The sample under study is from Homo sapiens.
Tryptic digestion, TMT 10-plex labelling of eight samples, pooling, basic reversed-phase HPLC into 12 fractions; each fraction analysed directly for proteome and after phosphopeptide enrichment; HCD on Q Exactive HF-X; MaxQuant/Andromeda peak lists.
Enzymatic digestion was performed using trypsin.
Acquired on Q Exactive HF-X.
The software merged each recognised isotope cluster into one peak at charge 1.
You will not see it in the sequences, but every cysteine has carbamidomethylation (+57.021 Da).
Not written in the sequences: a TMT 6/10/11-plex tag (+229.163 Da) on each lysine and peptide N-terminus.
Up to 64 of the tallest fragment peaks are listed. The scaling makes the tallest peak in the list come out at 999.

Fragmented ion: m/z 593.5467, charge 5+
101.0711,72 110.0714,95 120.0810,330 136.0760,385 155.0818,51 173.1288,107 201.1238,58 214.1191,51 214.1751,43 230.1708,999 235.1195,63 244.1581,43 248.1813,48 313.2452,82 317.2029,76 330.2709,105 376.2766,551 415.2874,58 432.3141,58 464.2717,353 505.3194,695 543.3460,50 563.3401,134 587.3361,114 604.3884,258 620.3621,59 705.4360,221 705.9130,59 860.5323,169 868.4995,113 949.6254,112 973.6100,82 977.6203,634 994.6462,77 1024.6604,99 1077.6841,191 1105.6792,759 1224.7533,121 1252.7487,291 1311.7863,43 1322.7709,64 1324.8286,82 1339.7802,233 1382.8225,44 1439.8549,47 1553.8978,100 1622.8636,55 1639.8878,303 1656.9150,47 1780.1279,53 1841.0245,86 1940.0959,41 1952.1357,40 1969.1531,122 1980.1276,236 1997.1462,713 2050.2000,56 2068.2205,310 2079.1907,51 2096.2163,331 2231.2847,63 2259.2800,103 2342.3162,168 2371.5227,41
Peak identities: 376.2766 (y1), 505.3194 (y2), 604.3884 (y3), 705.4360 (y4), 868.4995 (y5), 1324.8286 (y7), 1439.8549 (y8), 1553.8978 (y9), 317.2029 (b1), 464.2717 (b2), 563.3401 (b3), 620.3621 (b4), 977.6203 (b5), 1105.6792 (b6), 1252.7487 (b7), 1339.7802 (b8), 705.9130 (b9^2), 1639.8878 (b11), 1997.1462 (b12), 2096.2163 (b13), 2259.2800 (b14), 244.1581 (y2-H2O^2), 1841.0245 (y12-H2O), 1622.8636 (b11-NH3), 1980.1276 (b12-NH3), 2079.1907 (b13-NH3), 2342.3162 (b15-H2O), 949.6254 (a5), 1077.6841 (a6), 1224.7533 (a7), 1311.7863 (a8), 1969.1531 (a12), 2068.2205 (a13), 2231.2847 (a14), 173.1288 (int TV-CO), 201.1238 (int TV), 415.2874 (int GK), 543.3460 (int GKQ), 587.3361 (int NDK), 101.0711 (imm. Q), 120.0810 (imm. F), 136.0760 (imm. Y), 230.1708 (cleaved tag)
Rank 1: SFVGKQFSANDKVYTVEK, high
Calculated monoisotopic mass: 2962.6939 Da | Precursor mass error: +1.1 ppm | Explained intensity: 88% | Protein: Phosphoglucomutase-1 (PGM1, P36871) | Organism: Homo sapiens | Measured neutral mass: 2962.697 Da